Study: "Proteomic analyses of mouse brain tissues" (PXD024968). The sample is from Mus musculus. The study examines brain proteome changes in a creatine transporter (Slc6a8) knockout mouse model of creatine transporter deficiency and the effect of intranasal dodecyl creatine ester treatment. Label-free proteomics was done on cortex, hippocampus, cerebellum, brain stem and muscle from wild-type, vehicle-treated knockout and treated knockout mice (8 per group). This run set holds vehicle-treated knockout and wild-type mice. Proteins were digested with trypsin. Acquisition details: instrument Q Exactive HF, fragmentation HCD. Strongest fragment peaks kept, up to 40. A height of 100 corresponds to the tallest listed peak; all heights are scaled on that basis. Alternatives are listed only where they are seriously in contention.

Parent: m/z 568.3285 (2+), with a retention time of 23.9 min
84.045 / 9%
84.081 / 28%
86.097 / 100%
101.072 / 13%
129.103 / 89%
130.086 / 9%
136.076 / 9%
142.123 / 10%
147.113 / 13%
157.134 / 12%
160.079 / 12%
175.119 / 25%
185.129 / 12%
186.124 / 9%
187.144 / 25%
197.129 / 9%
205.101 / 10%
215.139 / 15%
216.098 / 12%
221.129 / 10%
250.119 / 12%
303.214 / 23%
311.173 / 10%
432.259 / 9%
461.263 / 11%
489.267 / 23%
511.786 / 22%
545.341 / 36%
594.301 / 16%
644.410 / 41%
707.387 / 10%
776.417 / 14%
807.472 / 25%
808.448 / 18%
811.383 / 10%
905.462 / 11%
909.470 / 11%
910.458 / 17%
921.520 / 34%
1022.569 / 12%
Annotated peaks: y1 +R 175.12, y2 +K 303.21, y3 +E 432.26, y4 +I 545.34, y5 +V 644.41, y6 +Y 807.47, y7 +N 921.52, y7^2+ 461.26, y8 +T 1022.57, y8^2+ 511.79, b2 +IT 215.14, b2-H2O 197.13, b3-H2O 311.17, a2 187.14, internal-TN 216.10, immonium E-H2O 84.05, immonium K-NH3 84.08, immonium L/I 86.10, immonium Y 136.08
Best candidate: ITNYVIEKR (0.50) / ITNYVLEKR (0.50)
Measured neutral mass: 1134.642 Da